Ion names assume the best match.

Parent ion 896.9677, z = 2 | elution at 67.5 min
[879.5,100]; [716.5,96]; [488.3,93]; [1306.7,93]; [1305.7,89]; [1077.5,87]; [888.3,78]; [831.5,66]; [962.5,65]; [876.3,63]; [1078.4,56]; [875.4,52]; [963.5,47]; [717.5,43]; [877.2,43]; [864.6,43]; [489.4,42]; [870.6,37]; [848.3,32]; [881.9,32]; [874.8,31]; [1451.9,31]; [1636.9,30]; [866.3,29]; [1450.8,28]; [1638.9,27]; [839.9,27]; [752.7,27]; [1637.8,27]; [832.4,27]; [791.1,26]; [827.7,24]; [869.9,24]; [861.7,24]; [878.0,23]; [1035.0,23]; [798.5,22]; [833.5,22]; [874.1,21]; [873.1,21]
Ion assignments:
488.3,y4+
831.5,y7+
1077.5,y9+
1450.8,y13+
962.5,b7+
1305.7,b10+
716.5,y6+ or b5+
888.3,prec-H2O++
832.4,y7+ isotope
963.5,b7+ isotope
1078.4,y9+ isotope
1451.9,y13+ isotope
What it could be:
- (+229.16)-LNTGTMDDLDVLTR: 0.90
Formula: C72[13C]4H130N19[15N]O27S | Calculated mass: 1791.9240 Da | Precursor mass error: -1.7 ppm | Explained intensity: 43% | Bond coverage: 4 of 13 | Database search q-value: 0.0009 | Source protein: Kinesin-like protein KIF20B (Kif20b, Q80WE4) | Location: 1380-1393

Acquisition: Sample organism: Mus musculus. The study asks which proteins associate with MIR (a SINE transposable element family) in mouse embryonic stem cells. Cell lines expressing biotinylated dCas9 with MIR-targeting sgRNAs were used for CAPTURE2.0 biotin pull-down, and the captured proteins were quantified by TMT-labelled mass spectrometry, with the conditions multiplexed in one run. Experimental condition: strain: embryonic stem cells; material: cells; extract: CAPTURE2.0 biotin pull-down (biotinylated dCas9 with MIR-targeting sgRNAs). Protein digestion was performed with trypsin. Acquired on Orbitrap Eclipse with CID. The fragment scans are low resolution (about ±0.5 m/z).